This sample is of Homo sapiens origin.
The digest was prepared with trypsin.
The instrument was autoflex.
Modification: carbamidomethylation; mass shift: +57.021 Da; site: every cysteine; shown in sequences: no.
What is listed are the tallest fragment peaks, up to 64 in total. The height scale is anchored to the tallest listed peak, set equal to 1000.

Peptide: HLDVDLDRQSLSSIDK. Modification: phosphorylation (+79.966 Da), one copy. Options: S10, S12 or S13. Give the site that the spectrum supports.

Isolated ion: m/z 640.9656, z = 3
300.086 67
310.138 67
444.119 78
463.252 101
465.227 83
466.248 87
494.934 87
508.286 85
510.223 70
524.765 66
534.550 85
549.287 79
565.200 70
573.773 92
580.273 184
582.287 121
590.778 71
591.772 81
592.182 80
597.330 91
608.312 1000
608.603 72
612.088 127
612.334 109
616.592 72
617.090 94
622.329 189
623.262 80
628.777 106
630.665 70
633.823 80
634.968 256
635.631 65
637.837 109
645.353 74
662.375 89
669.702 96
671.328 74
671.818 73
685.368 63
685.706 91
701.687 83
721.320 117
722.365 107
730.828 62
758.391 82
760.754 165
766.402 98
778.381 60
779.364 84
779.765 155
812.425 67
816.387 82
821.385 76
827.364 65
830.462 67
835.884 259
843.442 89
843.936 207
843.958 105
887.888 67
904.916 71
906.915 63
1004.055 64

For y5 at 549.287 and y6 at 662.375, S10 gives a match and placement on S12 gives none. Checked against y5 at 549.287 and y6 at 662.375: S10 fits, no fit for S13. The modification is assigned to S10: HLDVDLDRQS(ph)LSSIDK.

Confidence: 98%
Assigned peaks:
- 508.286: y9-H3PO4++
- 549.287: y5
- 580.273: b5
- 608.312: precursor-H3PO4+++
- 622.329: y11-H3PO4++
- 634.968: precursor-H2O+++
- 637.837: b11-H3PO4++
- 645.353: y6-NH3
- 662.375: y6
- 671.328: y11++
- 721.320: b12-H2O++
- 778.381: y13++
- 821.385: b14-H2O++
- 827.364: y14-NH3++
- 835.884: y14++
- 843.442: y15-H3PO4++